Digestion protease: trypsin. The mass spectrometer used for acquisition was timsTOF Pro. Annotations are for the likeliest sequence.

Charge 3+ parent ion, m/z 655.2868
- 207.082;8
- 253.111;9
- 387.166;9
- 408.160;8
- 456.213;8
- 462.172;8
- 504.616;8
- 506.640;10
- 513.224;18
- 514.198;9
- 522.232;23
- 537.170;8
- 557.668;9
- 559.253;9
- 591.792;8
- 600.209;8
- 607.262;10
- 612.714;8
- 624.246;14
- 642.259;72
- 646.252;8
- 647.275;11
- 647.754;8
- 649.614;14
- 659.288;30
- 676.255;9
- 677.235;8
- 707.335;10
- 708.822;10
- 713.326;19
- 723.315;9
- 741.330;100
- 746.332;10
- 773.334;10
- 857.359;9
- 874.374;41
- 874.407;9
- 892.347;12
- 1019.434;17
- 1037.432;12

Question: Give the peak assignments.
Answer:
253.11	y4-NH3^2+
387.17	y6^2+
513.22	b4
522.23	y4
624.25	b5-H2O
642.26	b5
649.61	precursor-NH3^3+
659.29	y5
723.32	b6-H2O
741.33	b6
773.33	y6
857.36	y7-NH3
874.37	y7
1019.43	y8-H2O
1037.43	y8

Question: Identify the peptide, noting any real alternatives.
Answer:
#1 HNFNEVWYTNHC[Carbamidomethyl]SQK (0.99)

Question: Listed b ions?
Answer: b4, b5 and b6.

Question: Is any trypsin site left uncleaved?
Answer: Zero missed sites.

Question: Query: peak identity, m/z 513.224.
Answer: m/z: 513.224 | Ion: b4 | Description: the first 4 residues (HNFN), charge 1+